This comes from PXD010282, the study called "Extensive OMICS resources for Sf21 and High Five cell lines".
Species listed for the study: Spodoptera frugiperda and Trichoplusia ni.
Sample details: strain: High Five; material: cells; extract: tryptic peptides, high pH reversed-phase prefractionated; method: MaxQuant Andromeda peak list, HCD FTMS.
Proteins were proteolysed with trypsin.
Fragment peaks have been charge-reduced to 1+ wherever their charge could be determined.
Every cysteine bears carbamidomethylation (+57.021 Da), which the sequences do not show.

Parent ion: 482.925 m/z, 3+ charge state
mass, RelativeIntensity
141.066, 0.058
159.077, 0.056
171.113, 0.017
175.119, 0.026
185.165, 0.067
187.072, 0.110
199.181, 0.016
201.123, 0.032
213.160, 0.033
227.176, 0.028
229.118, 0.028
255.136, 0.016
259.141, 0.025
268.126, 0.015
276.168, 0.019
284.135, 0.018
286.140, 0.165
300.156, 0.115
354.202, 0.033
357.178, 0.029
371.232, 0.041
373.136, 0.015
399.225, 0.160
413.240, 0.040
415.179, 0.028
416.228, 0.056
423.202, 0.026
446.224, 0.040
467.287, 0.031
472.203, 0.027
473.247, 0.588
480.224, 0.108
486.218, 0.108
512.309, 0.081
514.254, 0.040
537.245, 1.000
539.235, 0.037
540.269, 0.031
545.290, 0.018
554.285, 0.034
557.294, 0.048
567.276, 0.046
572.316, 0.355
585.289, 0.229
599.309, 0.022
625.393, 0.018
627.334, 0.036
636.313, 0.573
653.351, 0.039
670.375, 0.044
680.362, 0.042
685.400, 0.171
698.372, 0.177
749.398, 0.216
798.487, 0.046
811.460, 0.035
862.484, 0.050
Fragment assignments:
ion	m/z
a2	159.077
internal-IG	171.113
y1	175.119
internal-VL-CO	185.165
b2	187.072
internal-LL-CO	199.181
internal-DI-CO	201.123
internal-VL	213.160
internal-LL	227.176
internal-DI	229.118
y2-NH3	259.141
y2	276.168
internal-DIG	286.140
b3	300.156
b4	357.178
internal-IGEV	399.225
y4-CH4SO	416.228
y3	423.202
y5-CH4SO	473.247
y4	480.224
b5	486.218
y5	537.245
a6	557.294
b6-H2O	567.276
y6-CH4SO	572.316
b6	585.289
y6	636.313
a7	670.375
b7-H2O	680.362
y7-CH4SO	685.400
b7	698.372
y7	749.398
y8-CH4SO	798.487
b8	811.460
y8	862.484
Peptide candidates:
1. ADIGEVLLVGGM[Oxidation]TR - 0.99
PTMs: oxidation on M12; Formula: C61H107N17O21S; Theoretical neutral mass: 1445.7548 Da; Cleavages seen: 12 of 13; Observed mass: 1445.753 Da